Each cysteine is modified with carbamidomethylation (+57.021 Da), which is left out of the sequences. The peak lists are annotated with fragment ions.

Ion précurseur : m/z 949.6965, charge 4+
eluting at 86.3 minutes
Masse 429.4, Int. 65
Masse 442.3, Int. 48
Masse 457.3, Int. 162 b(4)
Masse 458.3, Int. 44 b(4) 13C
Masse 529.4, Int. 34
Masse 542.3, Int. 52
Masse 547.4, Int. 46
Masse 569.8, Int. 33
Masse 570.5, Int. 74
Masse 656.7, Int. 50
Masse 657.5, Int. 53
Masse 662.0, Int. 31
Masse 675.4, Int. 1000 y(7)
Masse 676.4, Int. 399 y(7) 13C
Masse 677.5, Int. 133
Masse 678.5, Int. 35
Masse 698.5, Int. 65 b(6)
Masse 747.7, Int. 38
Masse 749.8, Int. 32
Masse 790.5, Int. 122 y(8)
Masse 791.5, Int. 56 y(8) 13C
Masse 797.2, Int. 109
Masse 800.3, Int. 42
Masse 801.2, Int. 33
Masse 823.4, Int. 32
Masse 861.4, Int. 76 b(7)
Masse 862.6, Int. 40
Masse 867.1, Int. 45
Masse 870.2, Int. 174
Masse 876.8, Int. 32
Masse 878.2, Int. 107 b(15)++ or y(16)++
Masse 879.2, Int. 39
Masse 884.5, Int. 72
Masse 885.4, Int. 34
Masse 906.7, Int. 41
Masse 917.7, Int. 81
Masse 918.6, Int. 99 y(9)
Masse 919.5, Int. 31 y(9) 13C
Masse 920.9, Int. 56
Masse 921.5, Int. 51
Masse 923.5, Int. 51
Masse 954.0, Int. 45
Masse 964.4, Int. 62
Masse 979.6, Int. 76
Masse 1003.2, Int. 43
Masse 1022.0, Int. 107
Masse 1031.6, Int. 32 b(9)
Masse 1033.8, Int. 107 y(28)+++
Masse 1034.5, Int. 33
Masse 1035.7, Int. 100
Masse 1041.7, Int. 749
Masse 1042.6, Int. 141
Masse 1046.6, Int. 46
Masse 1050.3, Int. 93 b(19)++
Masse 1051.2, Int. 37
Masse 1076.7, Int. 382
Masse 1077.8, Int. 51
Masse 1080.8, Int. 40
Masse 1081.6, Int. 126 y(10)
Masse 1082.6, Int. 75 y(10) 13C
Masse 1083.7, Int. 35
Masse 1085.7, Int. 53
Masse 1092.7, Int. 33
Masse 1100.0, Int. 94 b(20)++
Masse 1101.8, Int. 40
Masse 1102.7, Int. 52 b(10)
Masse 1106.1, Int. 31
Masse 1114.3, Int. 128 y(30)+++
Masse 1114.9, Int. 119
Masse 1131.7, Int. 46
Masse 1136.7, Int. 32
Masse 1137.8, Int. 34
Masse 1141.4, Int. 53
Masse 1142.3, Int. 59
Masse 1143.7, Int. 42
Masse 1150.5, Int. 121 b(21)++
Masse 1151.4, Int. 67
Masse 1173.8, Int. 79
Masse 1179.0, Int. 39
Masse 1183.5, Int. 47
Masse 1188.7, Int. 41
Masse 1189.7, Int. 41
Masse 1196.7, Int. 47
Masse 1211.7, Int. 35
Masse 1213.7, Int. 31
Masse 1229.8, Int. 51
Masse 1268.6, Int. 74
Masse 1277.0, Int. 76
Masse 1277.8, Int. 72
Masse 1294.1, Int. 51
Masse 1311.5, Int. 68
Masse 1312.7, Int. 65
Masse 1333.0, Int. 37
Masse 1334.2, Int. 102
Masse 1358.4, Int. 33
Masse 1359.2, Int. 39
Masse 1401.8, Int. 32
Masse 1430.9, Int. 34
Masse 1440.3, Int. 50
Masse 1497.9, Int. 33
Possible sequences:
#1 DFGHIQYVAAYRVAYGDDGVTWTEYKDPGASESK | 99%
Theoretical neutral mass: 3794.7489 Da
Error: +2.1 ppm
Bonds covered: 12 of 33
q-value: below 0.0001

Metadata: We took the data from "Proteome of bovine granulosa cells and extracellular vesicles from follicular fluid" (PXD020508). Material from Bos taurus was analysed. Sample conditions: material: follicular fluid extracellular vesicles; setting: small antral follicles 3-6 mm; extract: SDS-PAGE 10 bands, in-gel trypsin digest. Proteolysis was carried out with trypsin. The instrument in this experiment was LTQ Orbitrap Velos. Fragment masses are of low resolution, good to about 0.5 m/z.